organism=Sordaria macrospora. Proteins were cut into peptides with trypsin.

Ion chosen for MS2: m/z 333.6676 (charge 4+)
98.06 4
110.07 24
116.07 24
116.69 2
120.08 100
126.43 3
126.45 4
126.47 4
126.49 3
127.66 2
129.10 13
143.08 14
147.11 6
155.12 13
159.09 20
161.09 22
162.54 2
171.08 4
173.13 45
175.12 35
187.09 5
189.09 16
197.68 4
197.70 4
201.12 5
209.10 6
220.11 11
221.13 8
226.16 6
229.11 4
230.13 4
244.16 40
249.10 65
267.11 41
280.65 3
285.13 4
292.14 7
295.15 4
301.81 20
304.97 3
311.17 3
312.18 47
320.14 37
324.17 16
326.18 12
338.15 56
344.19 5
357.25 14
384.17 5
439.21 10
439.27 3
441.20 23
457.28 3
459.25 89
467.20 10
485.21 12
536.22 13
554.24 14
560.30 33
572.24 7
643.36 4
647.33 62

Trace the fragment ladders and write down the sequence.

Precursor m/z = 333.6676, charge = 4+, neutral mass = 1330.641 Da.

We read the y series from the C-terminus, starting from water plus a proton (19.018):
y1 175.12: +156.10 = R
y2 312.18: +137.06 = H
y3 459.25: +147.07 = F
y4 560.30: +101.05 = T
y5 647.33: +87.03 = S
Last y ion to whole peptide (MH+): 684.32 = residues left unassigned

b series from the N-terminal end, starting value H+ (1.007):
b2 267.11: +266.10 = possibly E + H (order not shown)
b3 338.15: +71.04 = A
b4 485.21: +147.06 = F
b5 572.24: +87.03 = S

From b 572.24, y 647.33 and the neutral mass: 113.09 = L/I

Together the steps give [gap 266.10]AFSLSTFHR, with each open stretch written as its mass. L = Leu or Ile.

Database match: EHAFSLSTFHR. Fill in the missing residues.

Gap 266.10 -> EH (266.102)
The peptide's calculated mass is 1330.642 Da.

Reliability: 99%
Ions assigned:
Imm-F	120.08
y3	459.25
b2-H2O	249.10
y5	647.33
b3	338.15
y2	312.18
internal SL-CO	173.13
b2	267.11
b3-H2O	320.14
y1	175.12
y4	560.30
Imm-H	110.07
internal ST-CO	161.09
internal ST	189.09
y5(2+)	324.17
b5-H2O	554.24
b4	485.21
b4-H2O	467.20
b5	572.24
internal HA	209.10
internal SL	201.12
internal FH	285.13
y2-NH3	295.15
y3(2+)	230.13
internal ST-H2O	171.08
y4(2+)	280.65